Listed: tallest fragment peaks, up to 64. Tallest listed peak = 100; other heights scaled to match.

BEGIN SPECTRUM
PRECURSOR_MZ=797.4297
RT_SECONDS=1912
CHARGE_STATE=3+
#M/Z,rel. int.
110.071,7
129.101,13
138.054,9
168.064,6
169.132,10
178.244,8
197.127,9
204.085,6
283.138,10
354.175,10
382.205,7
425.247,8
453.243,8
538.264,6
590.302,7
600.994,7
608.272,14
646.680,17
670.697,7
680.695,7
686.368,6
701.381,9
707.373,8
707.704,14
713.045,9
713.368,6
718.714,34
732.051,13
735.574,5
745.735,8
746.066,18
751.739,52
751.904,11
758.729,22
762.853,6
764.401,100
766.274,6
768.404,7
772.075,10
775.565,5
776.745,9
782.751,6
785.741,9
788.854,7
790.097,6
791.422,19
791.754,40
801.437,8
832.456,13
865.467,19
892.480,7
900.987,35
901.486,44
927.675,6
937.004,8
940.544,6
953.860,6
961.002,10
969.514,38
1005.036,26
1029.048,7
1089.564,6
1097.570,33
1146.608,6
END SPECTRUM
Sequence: VPGQAHAQVTWHKRGGSLPARH
Match probability: 90%
PTMs: none
Chemical formula: C105H164N38O27
Monoisotopic mass: 2389.2628 Da
Precursor error: +1.9 ppm
Share of listed intensity explained: 55%
Residues the ladder does not order: W11-H22
Assignments: 764.401 = y_21 3+, 901.486 = y_16 2+ isotope, 791.754 = precursor-NH3 3+, 969.514 = y_17 2+, 900.987 = y_16 2+, 1097.570 = y_20 2+, 1005.036 = y_18 2+, 865.467 = y_15 2+, 791.422 = precursor-H2O 3+, 732.051 = y_20 3+, 751.904 = y_13 2+, 283.138 = internal-PGQ, 169.132 = a_2, 961.002 = y_17-NH3 2+, 354.175 = internal-PGQA, 701.381 = y_12 2+, 713.045 = y_19 3+, 197.127 = b_2, 453.243 = b_5, 425.247 = a_5, 801.437 = y_14 2+, 892.480 = y_16-NH3 2+, 590.302 = b_6, 382.205 = b_4, 110.071 = imm(H)

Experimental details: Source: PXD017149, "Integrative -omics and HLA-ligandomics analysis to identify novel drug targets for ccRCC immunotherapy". Species: Homo sapiens. Conditions of this sample: material: tumor tissue; clinical group: clear cell renal cell carcinoma; extract: HLA class II peptides (Tü39 and L243 immunoprecipitation). These are peptides measured without any protease digest. These are HCD spectra acquired on LTQ Orbitrap.